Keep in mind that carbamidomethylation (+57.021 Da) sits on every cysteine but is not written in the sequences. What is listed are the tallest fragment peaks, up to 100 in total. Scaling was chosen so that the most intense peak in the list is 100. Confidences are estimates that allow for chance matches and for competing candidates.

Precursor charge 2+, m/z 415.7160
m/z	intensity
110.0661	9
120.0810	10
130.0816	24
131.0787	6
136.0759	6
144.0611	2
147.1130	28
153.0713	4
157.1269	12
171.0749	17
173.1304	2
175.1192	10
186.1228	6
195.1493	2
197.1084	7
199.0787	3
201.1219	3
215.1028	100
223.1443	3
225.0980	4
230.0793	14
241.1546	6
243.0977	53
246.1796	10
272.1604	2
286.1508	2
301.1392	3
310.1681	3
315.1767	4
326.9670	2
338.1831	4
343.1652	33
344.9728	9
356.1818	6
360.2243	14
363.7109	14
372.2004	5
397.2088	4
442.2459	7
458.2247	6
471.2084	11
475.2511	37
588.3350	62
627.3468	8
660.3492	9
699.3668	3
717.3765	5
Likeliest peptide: (+42.01)-AEIDNVK, highly likely
PTMs: acetylation on the N-terminus
Formula: C35H59N9O14
Calculated monoisotopic mass: 829.4181 Da
Precursor error: -0.8 ppm
Bond coverage: 6 of 6
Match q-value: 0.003
Protein's organism: Homo sapiens
Precursor neutral mass: 829.417 Da
Ion assignments:
ion	m/z
y1	147.1130
a2	215.1028
int(DN)	230.0793
b2	243.0977
y2	246.1796
b3	356.1818
y3	360.2243
y4-NH3	458.2247
b4	471.2084
y4	475.2511
y5	588.3350
y6-H2O	699.3668
y6	717.3765

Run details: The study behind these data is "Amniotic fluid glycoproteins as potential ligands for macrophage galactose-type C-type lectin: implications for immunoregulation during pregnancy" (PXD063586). organism=Homo sapiens. Sample conditions: material: amniotic fluid. Cleavage enzyme: trypsin. Instrument for these spectra: Orbitrap Exploris 480.